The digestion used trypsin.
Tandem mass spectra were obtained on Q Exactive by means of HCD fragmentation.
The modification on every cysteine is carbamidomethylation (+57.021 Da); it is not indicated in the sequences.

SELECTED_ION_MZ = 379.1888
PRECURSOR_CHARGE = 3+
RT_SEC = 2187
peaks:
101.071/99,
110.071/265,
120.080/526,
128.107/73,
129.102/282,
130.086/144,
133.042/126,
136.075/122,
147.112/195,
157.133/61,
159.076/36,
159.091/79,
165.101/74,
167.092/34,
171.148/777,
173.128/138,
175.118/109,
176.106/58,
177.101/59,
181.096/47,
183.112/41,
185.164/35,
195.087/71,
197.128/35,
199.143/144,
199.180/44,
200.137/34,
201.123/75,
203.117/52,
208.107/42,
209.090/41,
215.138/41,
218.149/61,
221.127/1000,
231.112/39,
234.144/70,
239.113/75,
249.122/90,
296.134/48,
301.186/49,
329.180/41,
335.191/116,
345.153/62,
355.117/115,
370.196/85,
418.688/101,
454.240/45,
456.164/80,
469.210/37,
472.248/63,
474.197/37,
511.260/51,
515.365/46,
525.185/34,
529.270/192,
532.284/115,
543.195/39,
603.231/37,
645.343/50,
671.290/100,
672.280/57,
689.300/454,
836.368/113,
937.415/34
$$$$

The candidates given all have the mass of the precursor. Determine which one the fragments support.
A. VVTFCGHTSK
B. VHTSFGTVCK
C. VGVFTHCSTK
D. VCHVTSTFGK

VVTFCGHTSK, option A.

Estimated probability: 99%
Ion assignments:
110.071  Imm-H
120.080  Imm-F
129.102  y1-H2O+
130.086  y1-NH3+
133.042  Imm-C(cam)
147.112  y1+
167.092  int GH-CO
171.148  a2+
173.128  int VT-CO
183.112  int VT-H2O
195.087  int GH
199.143  b2+
201.123  int VT
221.127  int TF-CO
231.112  int TF-H2O
234.144  y2+
239.113  int HT
249.122  int TF
296.134  int GHT
335.191  y3+
345.153  y6++
355.117  int CGH
418.688  y7++
454.240  y4-H2O+
456.164  int CGHT
469.210  y8++
472.248  y4+
511.260  y5-H2O+
529.270  y5+
671.290  y6-H2O+
672.280  y6-NH3+
689.300  y6+
836.368  y7+
937.415  y8+